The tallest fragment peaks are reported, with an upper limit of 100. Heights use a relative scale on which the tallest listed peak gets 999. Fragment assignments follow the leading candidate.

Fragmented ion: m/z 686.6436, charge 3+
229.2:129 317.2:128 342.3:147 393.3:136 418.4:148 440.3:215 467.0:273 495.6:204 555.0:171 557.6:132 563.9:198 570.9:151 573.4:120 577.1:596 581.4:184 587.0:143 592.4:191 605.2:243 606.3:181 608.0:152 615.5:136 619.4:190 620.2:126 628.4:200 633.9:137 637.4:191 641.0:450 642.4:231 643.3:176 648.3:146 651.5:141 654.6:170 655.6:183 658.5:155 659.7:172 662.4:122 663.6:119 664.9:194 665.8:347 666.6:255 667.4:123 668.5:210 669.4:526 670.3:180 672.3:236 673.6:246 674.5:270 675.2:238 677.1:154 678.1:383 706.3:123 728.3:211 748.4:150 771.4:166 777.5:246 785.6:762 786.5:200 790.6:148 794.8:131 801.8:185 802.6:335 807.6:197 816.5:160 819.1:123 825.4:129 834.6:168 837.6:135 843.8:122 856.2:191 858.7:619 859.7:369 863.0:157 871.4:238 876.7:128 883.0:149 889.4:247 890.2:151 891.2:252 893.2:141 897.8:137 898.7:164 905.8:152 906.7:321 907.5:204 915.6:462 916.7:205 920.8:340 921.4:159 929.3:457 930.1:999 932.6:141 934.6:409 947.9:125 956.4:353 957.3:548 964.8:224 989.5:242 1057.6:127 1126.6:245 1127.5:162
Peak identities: y3 +AVK = 317.2; y4 +T = 418.4; y5 +Y = 581.4; y7 +GM(ox) = 785.6; y8 +F = 932.6; y9 +G = 989.5; y9^2 = 495.6; y10^2 +Y = 577.1; y12^2 +AE = 677.1; y15^2 +EDN = 856.2; y16^2 +F = 929.3; b5 = 592.4; b6 +N = 706.3; b7 +A = 777.5; b8 +E = 906.7; b10 +YG = 1126.6; b10^2 = 563.9; b11^2 +F = 637.4; b12^2 +G = 665.8; b17^2 = 956.4; y7 13C = 786.5; b10 13C = 1127.5
Peptide call: SLFEDNAEYGFGM(ox)YTAVK
ID confidence: 99%
Calculated mass: 2056.9088 Da | Measured neutral mass: 2056.909 Da | Termini: one end was not made by the enzyme

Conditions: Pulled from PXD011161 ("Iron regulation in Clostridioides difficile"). Derived from Clostridioides difficile 050-P50-2011. Sample conditions: material: cells (cytoplasmic proteome); genotype: wild type; treatment: high iron; dose: 15 µM iron; time: exponential growth phase; medium: Clostridium difficile minimal medium (CDMM). Cleavage enzyme: trypsin. Fragmentation: CID; instrument: LTQ Orbitrap Elite. Fragment masses are of low resolution, good to about 0.5 m/z.